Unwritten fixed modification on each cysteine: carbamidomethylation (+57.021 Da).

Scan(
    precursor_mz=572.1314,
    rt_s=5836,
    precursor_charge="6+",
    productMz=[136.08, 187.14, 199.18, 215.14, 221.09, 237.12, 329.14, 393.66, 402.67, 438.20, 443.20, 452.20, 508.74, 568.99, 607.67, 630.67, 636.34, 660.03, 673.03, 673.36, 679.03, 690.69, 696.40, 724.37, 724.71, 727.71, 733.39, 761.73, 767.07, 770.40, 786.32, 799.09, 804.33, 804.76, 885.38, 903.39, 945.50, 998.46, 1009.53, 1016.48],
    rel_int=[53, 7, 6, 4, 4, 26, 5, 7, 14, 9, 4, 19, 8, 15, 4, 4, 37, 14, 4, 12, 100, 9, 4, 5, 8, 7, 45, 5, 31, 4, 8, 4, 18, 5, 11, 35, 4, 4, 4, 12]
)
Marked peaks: y11++ 696.40; y14+++ +LAE 568.99; y16+++ +SD 636.34; y17+++ +A 660.03; y18+++ +G 679.03; y19+++ +Y 733.39; y20+++ +T 767.07; y21+++ +L 804.76; b7+ 804.33; b7++ 402.67; b8+ +V 903.39; b8++ 452.20; b9+ +I 1016.48; b9++ 508.74; y16-NH3++ 945.50; y18-NH3++ 1009.53; b6-H2O++ 329.14; b7-H2O+ 786.32; b7-H2O++ 393.66; b8-H2O+ 885.38; b8-H2O++ 443.20; b9-H2O+ 998.46; int LT-CO 187.14; int LT 215.14; int YG 221.09; Y immonium 136.08
Putative peptide: EHVHGDEVILTYGASDLAERFLRAAPRNYK - probable
PTMs: none
Formula: C152H235N45O46
Cleavages seen: 10 of 29
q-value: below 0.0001
Protein match: Translation initiation factor eIF2B subunit beta (LOC113492244, A0A7E5VAX0)
Protein positions: 160-189
Protein's organism: Trichoplusia ni
Order taken from the database: E1-E7, S15-D16, L17-E19, R20-K30

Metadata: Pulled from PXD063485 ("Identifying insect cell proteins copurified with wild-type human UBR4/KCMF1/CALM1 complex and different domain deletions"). The sample comes from Trichoplusia ni. The sample: strain: High Five cells; material: purified recombinant human UBR4/KCMF1/CALM1 complex with copurified insect proteins; extract: HisTrap affinity and size-exclusion purification. Digest: trypsin. The fragmentation method was HCD, and the measurements were made on Orbitrap Exploris 480.